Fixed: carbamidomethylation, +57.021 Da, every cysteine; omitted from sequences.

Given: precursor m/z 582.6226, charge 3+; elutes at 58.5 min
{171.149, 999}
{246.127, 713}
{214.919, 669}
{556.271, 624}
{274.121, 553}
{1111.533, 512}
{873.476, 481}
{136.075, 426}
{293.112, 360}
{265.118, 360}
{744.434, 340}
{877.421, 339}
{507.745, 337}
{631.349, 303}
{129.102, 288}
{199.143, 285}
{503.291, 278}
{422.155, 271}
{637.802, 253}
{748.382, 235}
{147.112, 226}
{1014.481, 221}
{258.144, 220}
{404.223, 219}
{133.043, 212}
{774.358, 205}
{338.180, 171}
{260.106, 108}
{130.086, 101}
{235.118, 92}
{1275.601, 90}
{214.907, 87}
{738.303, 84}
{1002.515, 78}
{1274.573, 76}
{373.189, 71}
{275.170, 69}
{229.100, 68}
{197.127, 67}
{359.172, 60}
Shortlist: {"VVCIYPHEGTSEVQK": "99%"}
Chemical formula: C76H120N20O25S | Monoisotopic mass: 1744.8454 Da | Precursor error: +0.3 ppm | Share of listed intensity explained: 64% | Backbone bonds with an ion: 9 of 14 | Order taken from the database: G9-V13
Annotation: 147.11 (y1), 275.17 (y2), 748.38 (y7), 877.42 (y8), 1014.48 (y9), 507.75 (y9(2+)), 1111.53 (y10), 556.27 (y10(2+)), 637.80 (y11(2+)), 774.36 (y13(2+)), 199.14 (b2), 359.17 (b3), 129.10 (y1-H2O), 130.09 (y1-NH3), 258.14 (y2-NH3), 171.15 (a2), 235.12 (PH internal), 246.13 (CI-CO internal), 260.11 (VC internal), 274.12 (CI internal), 373.19 (VCI internal), 133.04 (imm. C(cam)), 136.08 (imm. Y)

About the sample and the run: Sample: Nautilia sp. PV-1. Sample conditions: strain: PV-1; material: cells; genome: NZ_CP026530. For digestion, trypsin was used. Data acquired on Q Exactive HF.